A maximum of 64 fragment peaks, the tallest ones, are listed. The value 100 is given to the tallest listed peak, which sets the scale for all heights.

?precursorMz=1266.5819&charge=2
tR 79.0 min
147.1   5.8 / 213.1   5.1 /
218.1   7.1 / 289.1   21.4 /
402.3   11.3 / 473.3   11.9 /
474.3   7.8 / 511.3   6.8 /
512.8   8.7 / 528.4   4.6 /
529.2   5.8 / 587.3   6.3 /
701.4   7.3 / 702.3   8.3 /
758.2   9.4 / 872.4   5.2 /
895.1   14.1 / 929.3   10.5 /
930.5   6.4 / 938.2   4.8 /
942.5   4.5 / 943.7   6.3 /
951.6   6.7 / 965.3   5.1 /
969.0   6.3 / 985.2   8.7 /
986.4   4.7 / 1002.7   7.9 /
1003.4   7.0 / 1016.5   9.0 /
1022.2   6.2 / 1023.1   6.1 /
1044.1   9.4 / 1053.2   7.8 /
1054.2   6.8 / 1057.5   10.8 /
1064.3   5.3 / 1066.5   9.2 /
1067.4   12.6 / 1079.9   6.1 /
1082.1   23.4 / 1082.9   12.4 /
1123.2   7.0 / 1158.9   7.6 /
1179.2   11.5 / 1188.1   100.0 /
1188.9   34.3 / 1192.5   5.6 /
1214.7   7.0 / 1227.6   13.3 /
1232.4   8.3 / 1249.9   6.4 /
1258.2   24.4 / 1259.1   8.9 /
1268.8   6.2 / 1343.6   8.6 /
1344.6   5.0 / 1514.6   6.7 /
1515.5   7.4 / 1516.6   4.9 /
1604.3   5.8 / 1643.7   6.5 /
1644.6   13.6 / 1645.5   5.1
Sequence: ASPDGTC(cam)SIEGDEFHDIDIAIAAK
How sure: very high, 99%
Modified residues: carbamidomethylation on C7 | Elemental formula: C107H166N28O41S | Theoretical neutral mass: 2531.1486 Da | Share of listed intensity explained: 26% | Precursor neutral mass: 2531.149 Da | Residues whose order the peaks leave open: A1-G5, C7-I9, G11-F14, D16-I17, D18-I19
Peak assignments:
* 147.1 = y1
* 218.1 = y2
* 289.1 = y3
* 402.3 = y4
* 473.3 = y5
* 511.3 = b6-H2O
* 529.2 = b6
* 701.4 = y7
* 758.2 = b8-H2O
* 929.3 = y9
* 930.5 = y9 iso1
* 1002.7 = y18²⁺
* 1044.1 = y19-H2O²⁺
* 1053.2 = y19²⁺
* 1057.5 = b11-H2O
* 1066.5 = y10
* 1514.6 = y14
* 1515.5 = y14 iso1
* 1643.7 = y15

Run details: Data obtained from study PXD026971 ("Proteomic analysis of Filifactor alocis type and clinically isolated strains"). The biological material was derived from Filifactor alocis. The study compares the whole proteomes of a Filifactor alocis reference strain and nine clinical oral isolates by label-free quantification, in triplicate cultures per strain. Strains carrying the RTX toxin gene ftxA are compared with strains lacking it. Experimental condition: material: cells; medium: fastidious anaerobe agar; time: 3 days; extract: tryptic digest (PreOmics iST). Cleavage enzyme: trypsin. These are HCD spectra acquired on Orbitrap Fusion. Fragment tolerance: 0.5 m/z.